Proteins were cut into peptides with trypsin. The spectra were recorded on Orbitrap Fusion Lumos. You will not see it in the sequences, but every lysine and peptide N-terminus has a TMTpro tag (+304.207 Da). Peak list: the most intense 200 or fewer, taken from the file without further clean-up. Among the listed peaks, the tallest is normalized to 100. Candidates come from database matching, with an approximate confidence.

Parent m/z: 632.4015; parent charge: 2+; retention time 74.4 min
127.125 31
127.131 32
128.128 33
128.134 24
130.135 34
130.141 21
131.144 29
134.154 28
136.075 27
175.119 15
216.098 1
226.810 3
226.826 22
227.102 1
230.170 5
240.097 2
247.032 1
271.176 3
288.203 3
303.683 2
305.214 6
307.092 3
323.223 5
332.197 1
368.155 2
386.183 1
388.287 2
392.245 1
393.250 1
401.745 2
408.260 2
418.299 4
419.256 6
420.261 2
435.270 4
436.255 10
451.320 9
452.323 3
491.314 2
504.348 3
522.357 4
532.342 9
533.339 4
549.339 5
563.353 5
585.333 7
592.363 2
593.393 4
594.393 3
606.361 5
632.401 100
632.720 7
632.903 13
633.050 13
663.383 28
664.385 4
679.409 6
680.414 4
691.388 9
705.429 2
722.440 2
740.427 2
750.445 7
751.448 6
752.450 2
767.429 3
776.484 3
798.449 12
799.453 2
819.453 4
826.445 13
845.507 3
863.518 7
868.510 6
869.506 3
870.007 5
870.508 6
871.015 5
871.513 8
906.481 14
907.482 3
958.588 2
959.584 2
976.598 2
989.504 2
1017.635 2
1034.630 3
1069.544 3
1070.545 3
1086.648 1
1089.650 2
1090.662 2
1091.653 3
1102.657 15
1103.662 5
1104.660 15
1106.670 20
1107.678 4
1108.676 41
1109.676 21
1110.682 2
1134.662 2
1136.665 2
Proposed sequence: SVTALSILR
Chance of being right: 0.90
Modifications: only the fixed ones; Molecular formula: C50[13C]7H103N13[15N]2O16; Theoretical neutral mass: 1262.7883 Da; Share of listed intensity explained: 44%; Backbone bonds with an ion: 7 of 8; Measured neutral mass: 1262.788 Da
Assigned peaks: 127.125 -> tag reporter; 127.131 -> tag reporter; 128.128 -> tag reporter; 128.134 -> tag reporter; 130.135 -> tag reporter; 130.141 -> tag reporter; 131.144 -> tag reporter; 134.154 -> tag reporter; 175.119 -> y1; 271.176 -> y2-NH3; 288.203 -> y2; 305.214 -> cleaved tag; 392.245 -> b1; 491.314 -> b2; 592.363 -> b3; 632.401 -> precursor 2+; 632.903 -> precursor 2+ 13C; 776.484 -> b5; 845.507 -> b6-H2O; 863.518 -> b6; 958.588 -> b7-H2O; 959.584 -> b7-H2O 13C; 976.598 -> b7